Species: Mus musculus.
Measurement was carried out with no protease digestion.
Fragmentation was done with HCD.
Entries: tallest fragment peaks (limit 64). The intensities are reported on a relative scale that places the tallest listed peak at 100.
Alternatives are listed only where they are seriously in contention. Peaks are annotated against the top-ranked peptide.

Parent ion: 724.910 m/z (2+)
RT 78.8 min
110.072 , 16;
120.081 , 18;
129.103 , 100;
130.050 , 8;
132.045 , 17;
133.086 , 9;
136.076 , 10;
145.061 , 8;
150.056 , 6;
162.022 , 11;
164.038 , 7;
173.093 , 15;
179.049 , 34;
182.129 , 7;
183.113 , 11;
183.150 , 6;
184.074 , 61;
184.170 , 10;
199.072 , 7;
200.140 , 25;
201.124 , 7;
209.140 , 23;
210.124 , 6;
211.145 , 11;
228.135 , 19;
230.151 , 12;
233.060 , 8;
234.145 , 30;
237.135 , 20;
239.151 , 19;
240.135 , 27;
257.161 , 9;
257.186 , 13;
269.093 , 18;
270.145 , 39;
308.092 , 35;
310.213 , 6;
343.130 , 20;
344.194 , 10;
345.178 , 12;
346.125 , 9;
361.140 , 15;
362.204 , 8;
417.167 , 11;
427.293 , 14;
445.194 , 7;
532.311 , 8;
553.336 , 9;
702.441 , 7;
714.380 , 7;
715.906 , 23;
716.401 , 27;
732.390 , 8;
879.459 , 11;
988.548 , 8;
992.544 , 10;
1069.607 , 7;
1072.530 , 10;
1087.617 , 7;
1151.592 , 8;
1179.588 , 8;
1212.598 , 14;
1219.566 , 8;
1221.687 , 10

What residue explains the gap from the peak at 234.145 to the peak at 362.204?
That is a gap of 128.059, so it matches glutamine (Q) (residue mass 128.059).

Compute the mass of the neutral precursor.
(m/z − 1.00728) × 2 = 1447.805 Da.

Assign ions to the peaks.
y2 234.145, y3 362.204, y5 532.311, y7 732.390, y8 879.459, y9 992.544, y11 1221.687, b2 228.135, b9 988.548, b10 1087.617, y3-H2O 344.194, y3-NH3 345.178, y7-H2O 714.380, b2-H2O 210.124, b5-NH3 553.336, b10-H2O 1069.607, a2 200.140, prec-H2O²⁺ 715.906, prec-NH3²⁺ 716.401, imm(F) 120.081

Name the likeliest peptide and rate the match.
QVTKLFAEAVQKS (99%)

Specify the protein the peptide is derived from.
Carbamoyl-phosphate synthase [ammonia], mitochondrial (Cps1, Q8C196), residues 1468 to 1480.

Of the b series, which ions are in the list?
b2, b9 and b10.

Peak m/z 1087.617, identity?
The ion b10 gives the peak at m/z 1087.617; it corresponds to the first 10 residues (QVTKLFAEAV), charge 1+.

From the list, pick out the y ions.
y2, y3, y5, y7, y8, y9 and y11.